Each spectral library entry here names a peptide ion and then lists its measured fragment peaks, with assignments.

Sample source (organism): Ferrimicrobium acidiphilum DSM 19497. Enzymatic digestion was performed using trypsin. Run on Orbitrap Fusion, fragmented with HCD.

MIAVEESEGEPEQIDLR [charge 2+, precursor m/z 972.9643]
- 870.468[100] "y7"
- 1530.702[64] "y13"
- 1272.608[52] "y11"
- 1056.533[50] "y9"
- 316.169[48] "b3"
- 1401.654[40] "y12"
- 1273.595[26]
- 1185.573[23] "y10"
- 288.202[22] "y2"
- 1630.758[19]
- 403.232[17] "y3"
- 414.212[15]
- 760.349[14] "b7"
- 1258.732[13]
- 999.520[13] "y8"
- 217.139[13] "a2"
- 459.946[13]
- 245.132[12] "b2"
- 218.254[12]
- 209.596[12]
Confidence: 99%